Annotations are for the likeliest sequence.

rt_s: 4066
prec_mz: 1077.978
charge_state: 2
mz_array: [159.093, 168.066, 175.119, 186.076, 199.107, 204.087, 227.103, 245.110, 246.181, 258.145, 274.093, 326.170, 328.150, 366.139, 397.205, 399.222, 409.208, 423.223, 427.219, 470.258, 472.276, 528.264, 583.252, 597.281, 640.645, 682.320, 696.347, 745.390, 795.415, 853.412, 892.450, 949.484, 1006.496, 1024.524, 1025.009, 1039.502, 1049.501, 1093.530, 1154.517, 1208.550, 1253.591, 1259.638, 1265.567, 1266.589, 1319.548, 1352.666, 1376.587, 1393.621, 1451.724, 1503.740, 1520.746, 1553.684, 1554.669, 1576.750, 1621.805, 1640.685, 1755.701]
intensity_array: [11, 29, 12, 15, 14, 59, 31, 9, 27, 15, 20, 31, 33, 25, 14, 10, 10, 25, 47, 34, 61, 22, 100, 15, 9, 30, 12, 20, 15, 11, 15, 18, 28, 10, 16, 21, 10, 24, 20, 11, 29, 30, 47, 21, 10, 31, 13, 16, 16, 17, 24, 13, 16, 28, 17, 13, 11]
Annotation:
y(3)	423.223
y(4)	583.252
y(5)	682.320
y(6)	795.415
y(7)	892.450
y(8)	949.484
y(9)	1006.496
y(10)	1093.530
y(11)	1208.550
y(12)	1265.567
y(13)	1393.621
y(14)	1553.684
y(15)	1640.685
y(16)	1755.701
y(2)-H2O	258.145
y(13)-NH3	1376.587
b(17)-H2O	1554.669
Match: LAGGTDSC(+57.02)QGDSGGPLVC(+57.02)FEK (0.99)
Elemental formula: C88H139N25O34S2 | Calculated mass: 2153.9358 Da | Intensity explained: 32% | Organism: Homo sapiens | Neutral mass: 2153.941 Da

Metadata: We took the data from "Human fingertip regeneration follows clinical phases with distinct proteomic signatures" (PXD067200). The sample under study is from Homo sapiens. Wound fluid proteins separated by gel; gel regions excised, reduced, alkylated, in-gel trypsin digested; retention time peptide standards spiked; nano-LC with trap column, 90 min gradient; Q Exactive HF data-dependent acquisition, label-free. The sample: material: wound fluid; clinical group: fingertip amputation wound; treatment: silicone finger cap. Proteins were digested with trypsin. Instrument | Q Exactive HF.